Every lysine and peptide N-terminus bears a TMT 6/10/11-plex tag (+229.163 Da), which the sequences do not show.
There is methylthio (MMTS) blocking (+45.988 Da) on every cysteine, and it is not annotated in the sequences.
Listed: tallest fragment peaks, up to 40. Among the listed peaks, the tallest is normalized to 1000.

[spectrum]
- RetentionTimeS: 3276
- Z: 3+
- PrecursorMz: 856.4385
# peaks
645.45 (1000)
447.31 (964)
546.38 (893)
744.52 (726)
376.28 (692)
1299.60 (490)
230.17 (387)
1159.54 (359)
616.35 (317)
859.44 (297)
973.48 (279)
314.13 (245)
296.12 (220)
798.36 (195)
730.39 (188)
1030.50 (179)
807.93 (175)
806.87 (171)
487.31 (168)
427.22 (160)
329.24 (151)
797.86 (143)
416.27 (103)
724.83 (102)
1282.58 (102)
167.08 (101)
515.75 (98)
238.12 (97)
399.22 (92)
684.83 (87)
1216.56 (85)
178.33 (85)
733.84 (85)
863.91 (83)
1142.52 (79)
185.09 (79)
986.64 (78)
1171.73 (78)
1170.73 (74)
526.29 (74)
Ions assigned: y1 376.28, y2 447.31, y3 546.38, y4 645.45, y5 744.52, y7 986.64, y9 1170.73, b1 329.24, b2 416.27, b3 487.31, b4 616.35, b5 730.39, b6 859.44, b7 973.48, b8 1030.50, b9 1159.54, b10 1216.56, b9-17 1142.52, b11-98 1299.60, int(PS-18) 167.08, int(PS) 185.09, int(PSE-18) 296.12, int(PSE) 314.13, int(PSEI) 427.22, int(PSEIV) 526.29, whole tag 230.17, y9 isotope 1171.73
Best match: VSAENENGEGT(ph)PSEIVVVAK (0.95)
Mods: phosphorylation on T11
Calculated mass: 2566.2933 Da
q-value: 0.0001
Species: Mus musculus
Order not fixed by the main ion series: P12-S13, E14-I15

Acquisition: In terms of species, the sample is from Mus musculus. Experimental condition: strain: C57BL/6J; material: quadriceps muscle; extract: TiO2 phosphopeptide enrichment (acetyl-lysine flow-through); sex: male; mixed groups: young, aged, aged + Corylin, pooled reference. The proteins were cleaved with trypsin. Source instrument: Orbitrap Fusion Lumos.